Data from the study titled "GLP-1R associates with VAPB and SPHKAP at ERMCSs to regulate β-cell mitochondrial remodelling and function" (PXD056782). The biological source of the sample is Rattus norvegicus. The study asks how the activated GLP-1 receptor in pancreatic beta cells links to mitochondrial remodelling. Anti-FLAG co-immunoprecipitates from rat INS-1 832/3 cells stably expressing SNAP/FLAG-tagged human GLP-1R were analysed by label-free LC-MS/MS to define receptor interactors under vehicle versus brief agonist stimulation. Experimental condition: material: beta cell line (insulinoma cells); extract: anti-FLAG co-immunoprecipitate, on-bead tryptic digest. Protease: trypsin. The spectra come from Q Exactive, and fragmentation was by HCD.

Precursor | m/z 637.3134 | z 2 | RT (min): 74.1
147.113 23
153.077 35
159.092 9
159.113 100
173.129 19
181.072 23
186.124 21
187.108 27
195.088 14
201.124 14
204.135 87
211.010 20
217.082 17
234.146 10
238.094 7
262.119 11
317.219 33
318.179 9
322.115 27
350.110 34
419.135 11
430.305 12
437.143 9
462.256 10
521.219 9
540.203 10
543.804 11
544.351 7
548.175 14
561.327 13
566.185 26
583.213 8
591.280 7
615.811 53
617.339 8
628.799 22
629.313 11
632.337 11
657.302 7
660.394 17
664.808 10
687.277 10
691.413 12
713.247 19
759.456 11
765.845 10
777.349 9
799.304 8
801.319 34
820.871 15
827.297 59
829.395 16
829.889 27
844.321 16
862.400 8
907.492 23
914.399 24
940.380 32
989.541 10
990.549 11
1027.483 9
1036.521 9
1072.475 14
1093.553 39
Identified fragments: y1 at 147.113, a1 at 153.077, b1 at 181.072, y2-H2O at 186.124, y2-NH3 at 187.108, y2 at 204.135, b2 at 238.094, y3 at 317.219, y4 at 430.305, y5 at 544.351, b5 at 583.213, precursor-NH3(2+) at 628.799, y6 at 691.413, b7-NH3 at 827.297, b7 at 844.321, y8 at 907.492, b8-NH3 at 940.380, y9 at 1036.521, y10 at 1093.553
Peptide candidates:
- [+43.0058]-HGESEFNLLGK, probability 90%
Modified residues: carbamylation on the N-terminus | Chemical formula: C55H84N16O19 | Theoretical neutral mass: 1272.6099 Da | Mass error: +1.9 ppm | Intensity explained: 40% | Bonds covered: 9 of 10 | From protein: 6-phosphofructo-2-kinase/fructose-2,6-bisphosphatase 2 (Pfkfb2, Q9JJH5) | Location: 260-270 | Species: Rattus norvegicus | Order taken from the database: S4-E5